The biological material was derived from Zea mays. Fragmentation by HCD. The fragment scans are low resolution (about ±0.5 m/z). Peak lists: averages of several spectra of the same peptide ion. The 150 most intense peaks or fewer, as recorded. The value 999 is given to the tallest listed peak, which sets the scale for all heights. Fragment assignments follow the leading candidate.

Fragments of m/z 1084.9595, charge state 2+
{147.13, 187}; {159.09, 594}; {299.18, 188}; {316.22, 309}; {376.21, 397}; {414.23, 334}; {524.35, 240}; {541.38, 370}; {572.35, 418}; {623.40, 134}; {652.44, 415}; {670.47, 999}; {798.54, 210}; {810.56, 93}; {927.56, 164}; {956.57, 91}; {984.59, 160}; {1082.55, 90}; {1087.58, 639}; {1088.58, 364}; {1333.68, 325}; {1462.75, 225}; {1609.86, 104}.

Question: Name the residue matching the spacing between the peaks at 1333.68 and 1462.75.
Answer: Delta = 129.07; match: glutamate (E) (residue mass 129.04).

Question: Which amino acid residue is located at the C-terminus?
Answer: Lysine, K.

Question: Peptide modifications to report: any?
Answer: Yes. Present: carbamidomethylation on C9.

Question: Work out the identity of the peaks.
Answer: 147.13 is y1; 376.21 is y3; 572.35 is y5; 798.54 is y7; 927.56 is y8; 1087.58 is y9; 1333.68 is y11; 1462.75 is y12; 1609.86 is y13; 316.22 is b2; 1082.55 is b8; 652.44 is y6-17; 299.18 is b2-17; 1088.58 is y9+i

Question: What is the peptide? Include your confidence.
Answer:
- WEDEFEFVC[Carbamidomethyl]EEPPVNDK (very high, 99%)